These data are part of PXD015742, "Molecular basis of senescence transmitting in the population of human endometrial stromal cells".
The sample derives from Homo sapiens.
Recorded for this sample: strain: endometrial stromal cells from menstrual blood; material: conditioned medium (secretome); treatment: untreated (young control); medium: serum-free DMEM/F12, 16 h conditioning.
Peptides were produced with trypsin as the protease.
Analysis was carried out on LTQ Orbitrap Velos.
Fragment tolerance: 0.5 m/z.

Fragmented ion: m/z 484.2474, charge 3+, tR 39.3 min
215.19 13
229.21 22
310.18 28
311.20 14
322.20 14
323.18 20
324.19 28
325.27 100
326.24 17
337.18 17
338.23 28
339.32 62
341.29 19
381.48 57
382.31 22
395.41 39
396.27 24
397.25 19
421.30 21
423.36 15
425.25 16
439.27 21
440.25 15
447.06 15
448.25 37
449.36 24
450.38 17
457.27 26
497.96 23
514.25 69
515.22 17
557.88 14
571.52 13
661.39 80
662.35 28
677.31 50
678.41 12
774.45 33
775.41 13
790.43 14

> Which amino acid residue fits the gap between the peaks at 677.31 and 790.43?
The peaks are 113.12 apart, matching leucine or isoleucine (L/I) with residue mass 113.08.

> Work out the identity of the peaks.
229.21 [b3²⁺ or y3²⁺] | 310.18 [y2] | 339.32 [b5²⁺] | 381.48 [b9³⁺] | 439.27 [b3-H2O or y3-H2O] | 457.27 [y3 or b3] | 497.96 [y8²⁺ or b8²⁺] | 514.25 [y4 or b4] | 571.52 [b9²⁺] | 661.39 [y5] | 662.35 [y5 13C] | 677.31 [b5] | 678.41 [b5 13C] | 774.45 [y6] | 775.41 [y6 13C] | 790.43 [b6]

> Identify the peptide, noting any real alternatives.
RYHGYIFGFYK
Confidence: 99%

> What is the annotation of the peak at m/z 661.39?
The signal at m/z 661.39 is annotated y5: the last 5 residues (FGFYK), charge 1+.